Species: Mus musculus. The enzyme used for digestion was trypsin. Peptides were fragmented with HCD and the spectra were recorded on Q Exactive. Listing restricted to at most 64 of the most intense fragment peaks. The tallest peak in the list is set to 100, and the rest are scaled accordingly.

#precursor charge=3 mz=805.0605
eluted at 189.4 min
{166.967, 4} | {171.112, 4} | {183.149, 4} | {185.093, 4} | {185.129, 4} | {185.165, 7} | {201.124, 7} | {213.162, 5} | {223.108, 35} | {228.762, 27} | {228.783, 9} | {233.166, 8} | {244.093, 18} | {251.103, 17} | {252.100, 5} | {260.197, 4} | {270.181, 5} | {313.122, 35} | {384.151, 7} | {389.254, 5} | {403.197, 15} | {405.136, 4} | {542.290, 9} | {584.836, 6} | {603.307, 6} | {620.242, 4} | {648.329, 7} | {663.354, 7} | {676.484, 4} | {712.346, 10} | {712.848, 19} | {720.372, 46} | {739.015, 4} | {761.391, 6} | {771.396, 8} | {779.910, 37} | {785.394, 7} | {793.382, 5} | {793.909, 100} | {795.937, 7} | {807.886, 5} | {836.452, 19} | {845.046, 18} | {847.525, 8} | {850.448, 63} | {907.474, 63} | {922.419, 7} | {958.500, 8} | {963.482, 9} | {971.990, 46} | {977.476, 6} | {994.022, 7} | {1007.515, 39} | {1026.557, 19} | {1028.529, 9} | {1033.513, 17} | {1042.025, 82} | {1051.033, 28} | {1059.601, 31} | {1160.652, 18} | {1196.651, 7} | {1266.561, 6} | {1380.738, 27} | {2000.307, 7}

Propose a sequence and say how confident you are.
ISATGRGVFHGIENFINEASYM
Match probability: 99%

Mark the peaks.
- internal GI, 171.112
- b2, 201.124
- internal SY-28, 223.108
- internal EN, 244.093
- internal SY, 251.103
- y2, 313.122
- b11^2, 542.290
- b13^2, 663.354
- b14^2, 720.372
- b15-17^2, 785.394
- b15^2, 793.909
- b16^2, 850.448
- b17^2, 907.474
- b18-17^2, 963.482
- b18^2, 971.990
- b19^2, 1007.515
- b10, 1026.557
- b20-18^2, 1042.025
- b20^2, 1051.033
- b12, 1196.651